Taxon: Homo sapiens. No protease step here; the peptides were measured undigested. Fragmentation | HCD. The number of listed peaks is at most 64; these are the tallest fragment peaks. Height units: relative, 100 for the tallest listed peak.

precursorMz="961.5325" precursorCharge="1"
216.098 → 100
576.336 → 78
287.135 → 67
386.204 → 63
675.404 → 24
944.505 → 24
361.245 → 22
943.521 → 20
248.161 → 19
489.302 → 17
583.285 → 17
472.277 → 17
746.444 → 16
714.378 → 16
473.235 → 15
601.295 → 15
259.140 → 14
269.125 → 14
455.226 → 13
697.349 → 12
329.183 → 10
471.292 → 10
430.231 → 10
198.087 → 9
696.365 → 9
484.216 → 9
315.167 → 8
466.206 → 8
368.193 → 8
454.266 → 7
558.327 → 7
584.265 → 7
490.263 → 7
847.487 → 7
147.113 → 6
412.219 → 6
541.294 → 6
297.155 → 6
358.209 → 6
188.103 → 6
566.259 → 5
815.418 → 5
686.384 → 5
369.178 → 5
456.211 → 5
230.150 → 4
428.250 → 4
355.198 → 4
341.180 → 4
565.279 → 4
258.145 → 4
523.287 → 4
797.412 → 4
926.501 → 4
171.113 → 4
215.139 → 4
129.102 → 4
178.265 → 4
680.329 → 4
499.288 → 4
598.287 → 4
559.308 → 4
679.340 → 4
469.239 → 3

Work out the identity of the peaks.
y1 (147.113), y2 (248.161), y3 (361.245), y4 (489.302), y5 (576.336), y6 (675.404), y7 (746.444), y8 (847.487), b2 (216.098), b3 (287.135), b4 (386.204), b5 (473.235), b6 (601.295), b7 (714.378), y1-H2O (129.102), y2-H2O (230.150), y4-H2O (471.292), y4-NH3 (472.277), y5-H2O (558.327), y5-NH3 (559.308), b4-H2O (368.193), b4-NH3 (369.178), b5-H2O (455.226), b5-NH3 (456.211), b6-H2O (583.285), b6-NH3 (584.265), b7-H2O (696.365), b7-NH3 (697.349), b8-H2O (797.412), a2 (188.103), a3 (259.140), a4 (358.209), a7 (686.384), prec-H2O (943.521), prec-NH3 (944.505), int. AV (171.113), int. LT (215.139), int. AVS (258.145), int. VSQ-H2O (297.155), int. VSQ (315.167), int. SQL (329.183), int. VSQL (428.250), int. SQLT (430.231)

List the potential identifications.
#1 NTAVSQLTK, probability 99%

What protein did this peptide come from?
Structural maintenance of chromosomes protein 4 (SMC4, Q9NTJ3), residues 514 to 522.